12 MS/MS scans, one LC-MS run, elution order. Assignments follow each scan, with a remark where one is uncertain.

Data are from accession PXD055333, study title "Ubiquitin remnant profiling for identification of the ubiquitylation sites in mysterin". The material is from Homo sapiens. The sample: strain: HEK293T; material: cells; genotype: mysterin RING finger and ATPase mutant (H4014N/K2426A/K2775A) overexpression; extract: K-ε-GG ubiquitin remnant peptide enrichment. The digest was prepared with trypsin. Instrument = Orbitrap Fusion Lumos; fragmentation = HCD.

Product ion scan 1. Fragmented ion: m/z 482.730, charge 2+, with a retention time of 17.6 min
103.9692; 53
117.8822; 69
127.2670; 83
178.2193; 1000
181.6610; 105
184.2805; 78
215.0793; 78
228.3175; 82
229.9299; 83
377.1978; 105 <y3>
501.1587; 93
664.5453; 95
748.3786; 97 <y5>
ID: SEEK(gg)AMR (fairly confident)
Chemical formula: C37H65N13O15S
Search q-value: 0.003
Protein match: Pituitary tumor-transforming gene 1 protein-interacting protein (PTTG1IP, P53801)
Protein positions: 132-138
Taxon: Homo sapiens
Residues whose order the peaks leave open: S1-E2, E3-K4, A5-R7

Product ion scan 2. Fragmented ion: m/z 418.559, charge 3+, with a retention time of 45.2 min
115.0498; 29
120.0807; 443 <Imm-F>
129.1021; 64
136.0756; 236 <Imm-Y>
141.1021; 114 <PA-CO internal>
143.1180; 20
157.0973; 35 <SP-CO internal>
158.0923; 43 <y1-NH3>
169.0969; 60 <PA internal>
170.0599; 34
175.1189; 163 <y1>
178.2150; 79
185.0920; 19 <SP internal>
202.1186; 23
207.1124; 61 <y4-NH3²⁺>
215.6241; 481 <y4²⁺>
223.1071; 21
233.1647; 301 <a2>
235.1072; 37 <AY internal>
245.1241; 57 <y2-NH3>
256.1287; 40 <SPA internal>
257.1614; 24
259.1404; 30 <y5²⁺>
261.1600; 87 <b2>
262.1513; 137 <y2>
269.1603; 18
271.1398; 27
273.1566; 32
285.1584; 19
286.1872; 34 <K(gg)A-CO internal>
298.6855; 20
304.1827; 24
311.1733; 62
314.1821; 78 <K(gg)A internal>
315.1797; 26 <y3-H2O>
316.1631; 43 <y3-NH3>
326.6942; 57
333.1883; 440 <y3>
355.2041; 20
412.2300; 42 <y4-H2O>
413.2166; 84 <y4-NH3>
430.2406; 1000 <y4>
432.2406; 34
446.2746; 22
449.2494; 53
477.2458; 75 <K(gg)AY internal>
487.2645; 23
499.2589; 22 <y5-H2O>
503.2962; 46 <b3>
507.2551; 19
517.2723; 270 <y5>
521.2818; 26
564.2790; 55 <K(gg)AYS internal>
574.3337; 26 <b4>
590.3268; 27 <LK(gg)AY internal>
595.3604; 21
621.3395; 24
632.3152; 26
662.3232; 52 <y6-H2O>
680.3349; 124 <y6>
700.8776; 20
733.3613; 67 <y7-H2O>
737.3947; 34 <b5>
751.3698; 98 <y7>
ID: FLK(gg)AYSPASR (confident)
Chemical formula: C57H88N16O16
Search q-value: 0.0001
Protein match: E3 ubiquitin-protein ligase RNF213 (RNF213, Q63HN8)
Protein positions: 4204-4213
Taxon: Homo sapiens
Residues whose order the peaks leave open: F1-L2

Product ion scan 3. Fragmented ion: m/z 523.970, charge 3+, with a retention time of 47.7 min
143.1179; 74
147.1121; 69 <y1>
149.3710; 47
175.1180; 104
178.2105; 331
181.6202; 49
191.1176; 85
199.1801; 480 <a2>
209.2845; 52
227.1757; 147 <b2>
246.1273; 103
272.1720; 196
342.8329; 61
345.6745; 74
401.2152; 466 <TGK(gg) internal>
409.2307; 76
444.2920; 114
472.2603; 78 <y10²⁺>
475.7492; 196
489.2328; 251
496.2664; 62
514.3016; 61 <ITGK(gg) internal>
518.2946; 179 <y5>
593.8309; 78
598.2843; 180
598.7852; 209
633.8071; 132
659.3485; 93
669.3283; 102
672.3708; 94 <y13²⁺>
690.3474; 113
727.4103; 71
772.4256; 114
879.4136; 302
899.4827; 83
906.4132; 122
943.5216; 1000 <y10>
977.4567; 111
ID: IITGK(gg)PSGAISGVQK (fairly confident)
Chemical formula: C68H120N20O22
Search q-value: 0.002
Protein match: Serine/threonine-protein kinase TBK1 (TBK1, Q9UHD2)
Protein positions: 237-251
Taxon: Homo sapiens
Residues whose order the peaks leave open: T3-K5, P6-I10, S11-Q14

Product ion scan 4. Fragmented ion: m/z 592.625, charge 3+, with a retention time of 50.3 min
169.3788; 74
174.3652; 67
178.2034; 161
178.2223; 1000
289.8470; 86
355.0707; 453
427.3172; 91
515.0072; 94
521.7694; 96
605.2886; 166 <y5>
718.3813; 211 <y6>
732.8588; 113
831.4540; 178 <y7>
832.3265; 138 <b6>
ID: DK(gg)EC(cam)GQLLISENQK (fairly confident)
Chemical formula: C72H122N22O28S
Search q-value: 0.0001
Protein match: PHD finger protein 6 (PHF6, Q8IWS0)
Protein positions: 25-38
Taxon: Homo sapiens
Residues whose order the peaks leave open: D1-Q6, S10-K14

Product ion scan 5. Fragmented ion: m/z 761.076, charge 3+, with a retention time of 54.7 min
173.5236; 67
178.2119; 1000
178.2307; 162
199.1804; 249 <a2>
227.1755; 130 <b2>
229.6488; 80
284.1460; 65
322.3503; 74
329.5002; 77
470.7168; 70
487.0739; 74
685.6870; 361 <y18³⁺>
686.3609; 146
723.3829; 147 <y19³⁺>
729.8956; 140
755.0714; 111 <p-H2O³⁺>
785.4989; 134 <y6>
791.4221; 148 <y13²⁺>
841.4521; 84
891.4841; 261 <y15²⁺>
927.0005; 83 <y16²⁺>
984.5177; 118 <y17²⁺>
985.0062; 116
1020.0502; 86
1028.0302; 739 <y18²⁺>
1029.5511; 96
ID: LLSDATVEKDESHAGK(gg)VVLR (fairly confident); else LLSDATVEK(gg)DESHAGKVVLR (doubtful)
The site of the modification is ambiguous.
Chemical formula: C97H165N29O34
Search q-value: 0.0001
Protein match: Protein FAM50A (FAM50A, Q14320)
Protein positions: 290-309
Taxon: Homo sapiens
Residues whose order the peaks leave open: T6-V7, E8-A14, G15-R20

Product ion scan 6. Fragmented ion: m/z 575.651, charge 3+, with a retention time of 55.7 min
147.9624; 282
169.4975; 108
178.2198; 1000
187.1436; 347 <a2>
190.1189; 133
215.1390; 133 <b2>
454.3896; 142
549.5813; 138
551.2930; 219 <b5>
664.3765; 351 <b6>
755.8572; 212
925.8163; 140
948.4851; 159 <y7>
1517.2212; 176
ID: TLHAQIIEK(gg)DAMIK (fairly confident); else TLHAQIIEKDAMIK(gg) (doubtful)
The site of the modification is ambiguous.
Chemical formula: C75H129N21O23S
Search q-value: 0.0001
Protein match: Angiomotin (AMOT, Q4VCS5)
Protein positions: 750-763
Taxon: Homo sapiens
Residues whose order the peaks leave open: T1-L2, H3-Q5, E8-K14

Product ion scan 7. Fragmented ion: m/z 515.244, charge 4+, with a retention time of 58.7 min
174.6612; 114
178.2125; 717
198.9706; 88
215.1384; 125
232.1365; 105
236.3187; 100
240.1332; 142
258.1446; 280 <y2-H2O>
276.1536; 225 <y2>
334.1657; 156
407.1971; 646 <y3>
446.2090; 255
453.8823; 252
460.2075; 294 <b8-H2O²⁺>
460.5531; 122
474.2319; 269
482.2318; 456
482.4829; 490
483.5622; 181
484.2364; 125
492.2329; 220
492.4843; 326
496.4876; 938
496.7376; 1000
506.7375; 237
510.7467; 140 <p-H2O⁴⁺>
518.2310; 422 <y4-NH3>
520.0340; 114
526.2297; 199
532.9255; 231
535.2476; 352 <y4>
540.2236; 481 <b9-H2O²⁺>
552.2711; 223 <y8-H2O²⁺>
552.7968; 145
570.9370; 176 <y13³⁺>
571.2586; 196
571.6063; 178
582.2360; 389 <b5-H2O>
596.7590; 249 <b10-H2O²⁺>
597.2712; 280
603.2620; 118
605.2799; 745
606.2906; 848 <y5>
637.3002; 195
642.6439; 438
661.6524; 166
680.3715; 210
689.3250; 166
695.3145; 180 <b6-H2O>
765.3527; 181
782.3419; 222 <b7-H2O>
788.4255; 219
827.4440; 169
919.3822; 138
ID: EAFHDISHC(cam)LK(gg)AQMEK (fairly confident)
Chemical formula: C87H136N26O28S2
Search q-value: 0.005
Protein match: Transmembrane protein 31 (TMEM31, Q5JXX7)
Protein positions: 103-118
Taxon: Homo sapiens
Residues whose order the peaks leave open: E1-F3, H4-K11, E15-K16

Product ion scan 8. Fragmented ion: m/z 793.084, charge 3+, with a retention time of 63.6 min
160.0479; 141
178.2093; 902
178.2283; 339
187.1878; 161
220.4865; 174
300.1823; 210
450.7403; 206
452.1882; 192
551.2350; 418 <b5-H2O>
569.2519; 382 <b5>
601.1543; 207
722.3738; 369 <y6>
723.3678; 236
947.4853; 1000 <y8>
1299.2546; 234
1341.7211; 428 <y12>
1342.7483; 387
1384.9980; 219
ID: HMNSVPQK(gg)PALIPQPTFTEK (tentative)

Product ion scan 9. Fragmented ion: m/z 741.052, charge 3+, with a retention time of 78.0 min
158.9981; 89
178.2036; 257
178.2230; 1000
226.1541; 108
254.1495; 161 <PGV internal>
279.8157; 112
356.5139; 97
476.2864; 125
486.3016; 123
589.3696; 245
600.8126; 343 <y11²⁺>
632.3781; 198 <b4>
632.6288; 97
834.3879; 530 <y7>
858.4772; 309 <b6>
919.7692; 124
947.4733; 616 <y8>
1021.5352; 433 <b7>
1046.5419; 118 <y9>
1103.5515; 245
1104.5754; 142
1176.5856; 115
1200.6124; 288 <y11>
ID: YK(gg)LLPEYPGVLSDVQEEK (fairly confident)
Chemical formula: C101H157N23O33
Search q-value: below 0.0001
Protein match: Dihydrofolate reductase (DHFR, P00374)
Protein positions: 157-174
Taxon: Homo sapiens
Residues whose order the peaks leave open: Y1-L4, P5-E6, P8-G9, S12-K18

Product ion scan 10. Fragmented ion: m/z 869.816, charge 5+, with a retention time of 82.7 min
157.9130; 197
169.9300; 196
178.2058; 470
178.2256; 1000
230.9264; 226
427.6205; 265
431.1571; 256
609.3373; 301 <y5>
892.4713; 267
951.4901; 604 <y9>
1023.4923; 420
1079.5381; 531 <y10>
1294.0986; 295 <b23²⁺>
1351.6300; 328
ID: GTHSK(gg)LETMQTAESESAMESHSLLNPNLQQGEGVLSSFR (tentative)

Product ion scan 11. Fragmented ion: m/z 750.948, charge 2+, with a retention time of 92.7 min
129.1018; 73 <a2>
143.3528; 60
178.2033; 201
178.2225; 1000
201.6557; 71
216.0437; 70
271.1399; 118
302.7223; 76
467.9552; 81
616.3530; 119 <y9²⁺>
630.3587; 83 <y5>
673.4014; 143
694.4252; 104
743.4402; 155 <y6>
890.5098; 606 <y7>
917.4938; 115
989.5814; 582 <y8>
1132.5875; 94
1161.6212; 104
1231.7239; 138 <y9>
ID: GVLK(gg)VFLENVIR (fairly confident)
Chemical formula: C69H117N19O18
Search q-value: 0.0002
Protein match: Histone H4 (H4C1, P62805)
Protein positions: 57-68
Taxon: Homo sapiens
Residues whose order the peaks leave open: G1-L3, E8-R12

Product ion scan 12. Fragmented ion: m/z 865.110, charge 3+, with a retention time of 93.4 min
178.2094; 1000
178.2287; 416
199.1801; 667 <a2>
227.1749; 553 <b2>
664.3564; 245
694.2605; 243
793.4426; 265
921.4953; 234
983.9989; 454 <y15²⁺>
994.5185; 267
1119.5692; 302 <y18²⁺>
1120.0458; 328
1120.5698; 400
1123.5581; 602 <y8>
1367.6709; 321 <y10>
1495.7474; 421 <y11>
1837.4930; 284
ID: LLEPSSPQFVQMLSWTSKIC(cam)K(gg) (leaning); else LLEPSSPQFVQMLSWTSK(gg)IC(cam)K (doubtful)
The site of the modification is ambiguous.
Protein match: Fanconi anemia group I protein (FANCI, Q9NVI1)
Protein positions: 995-1015
Taxon: Homo sapiens